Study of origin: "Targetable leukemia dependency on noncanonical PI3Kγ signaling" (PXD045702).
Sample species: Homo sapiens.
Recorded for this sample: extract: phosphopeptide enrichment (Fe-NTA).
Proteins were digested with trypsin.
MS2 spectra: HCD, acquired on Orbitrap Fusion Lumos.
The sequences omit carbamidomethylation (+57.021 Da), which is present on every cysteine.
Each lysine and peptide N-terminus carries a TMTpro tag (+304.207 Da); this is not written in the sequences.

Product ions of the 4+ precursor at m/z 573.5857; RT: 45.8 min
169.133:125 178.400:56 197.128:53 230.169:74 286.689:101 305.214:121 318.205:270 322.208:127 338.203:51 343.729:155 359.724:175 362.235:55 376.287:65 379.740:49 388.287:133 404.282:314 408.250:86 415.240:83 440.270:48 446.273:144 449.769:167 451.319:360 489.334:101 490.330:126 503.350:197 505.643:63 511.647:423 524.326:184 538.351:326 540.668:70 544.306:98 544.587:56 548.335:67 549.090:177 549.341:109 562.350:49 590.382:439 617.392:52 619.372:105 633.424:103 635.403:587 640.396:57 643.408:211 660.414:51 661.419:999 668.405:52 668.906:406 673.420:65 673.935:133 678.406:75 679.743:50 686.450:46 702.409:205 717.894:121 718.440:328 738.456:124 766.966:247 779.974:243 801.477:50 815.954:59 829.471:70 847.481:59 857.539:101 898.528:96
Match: VVSAPVGKET(ph)PSK [near certain]
PTMs: phosphorylation on T10
Elemental formula: C81[13C]21H175N18[15N]6O31P
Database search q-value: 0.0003
Residues whose order the peaks leave open: P5-V6, G7-K8
Fragment assignments:
mz,ion
451.319,y_1
538.351,y_2
635.403,y_3
318.205,y_3++
717.894,y_7++
815.954,y_9++
544.306,y_9+++
404.282,b_1
503.350,b_2
590.382,b_3
661.419,b_4
857.539,b_6
673.935,b_8++
738.456,b_9++
617.392,y_3-H2O
718.440,y_4-H3PO4
359.724,y_4-H3PO4++
847.481,y_5-H3PO4
640.396,y_6-H3PO4++
668.906,y_7-H3PO4++
766.966,y_9-H3PO4++
643.408,b_4-H2O
779.974,b_10-H3PO4++
376.287,a_1
633.424,a_4
549.090,p-H3PO4++++
169.133,int(PV-CO)
197.128,int(PV)
490.330,int(GK)
562.350,int(KE)
619.372,int(GKE)
686.450,int(PVGK)
305.214,tag ion
549.341,p-H3PO4++++ 13C